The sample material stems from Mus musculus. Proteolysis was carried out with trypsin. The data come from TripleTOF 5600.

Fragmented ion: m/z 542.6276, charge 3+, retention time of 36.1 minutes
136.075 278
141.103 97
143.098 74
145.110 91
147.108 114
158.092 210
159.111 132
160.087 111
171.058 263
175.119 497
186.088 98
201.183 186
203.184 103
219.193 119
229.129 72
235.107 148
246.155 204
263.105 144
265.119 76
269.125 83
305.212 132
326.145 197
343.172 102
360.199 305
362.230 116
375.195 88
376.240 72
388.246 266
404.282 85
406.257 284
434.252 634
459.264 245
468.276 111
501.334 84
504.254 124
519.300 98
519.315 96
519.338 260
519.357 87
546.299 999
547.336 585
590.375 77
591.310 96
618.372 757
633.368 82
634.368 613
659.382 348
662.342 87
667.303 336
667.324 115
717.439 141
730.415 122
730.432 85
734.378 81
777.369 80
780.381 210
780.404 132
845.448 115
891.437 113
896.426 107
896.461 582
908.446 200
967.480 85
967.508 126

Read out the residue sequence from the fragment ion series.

The neutral mass is 1624.861 Da for the 3+ precursor at m/z 542.6276.

y series, C-terminal residue first, counted from water plus a proton (19.018):
y1 175.119: +156.101 = R
y3 360.199: +185.080 = possibly A + N, or G + Q
y4 459.264: +99.065 = V
y5 546.299: +87.035 = S
y6 659.382: +113.083 = L/I
y7 730.415: +71.033 = A
y8 845.448: +115.033 = D
Between the last y ion and the whole peptide (MH+): 780.42 = a stretch that the mass alone does not identify

The b ladder begins at 1.007 (a proton) and is read from the N-terminus:
b1 406.257: +405.250 = T with the terminal +304.21
b2 519.338: +113.081 = L/I
b3 634.368: +115.030 = D
b5 896.461: +262.093 = possibly D + F, or M + M
b6 967.508: +71.047 = A

b 634.368 plus y 845.448 differs from the neutral mass plus two protons by 147.06 = F

From these steps alone: (+304.21)-TLDFDALSV[185.080]R. L is written for L/I.

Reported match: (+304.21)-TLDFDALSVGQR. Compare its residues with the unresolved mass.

185.080 = GQ (calculated 185.080)
Calculated mass 1624.873 Da; observed 1624.861 Da.

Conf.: 99%
Ions assigned: y1-NH3 158.092, y1 175.119, whole tag 305.212, y3-NH3 343.172, y3 360.199, b1 406.257, y4 459.264, b2-H2O 501.334, b2 519.338, y5 546.299, b3 634.368, y6 659.382, y7 730.415, y8 845.448, b5 896.461, b6 967.508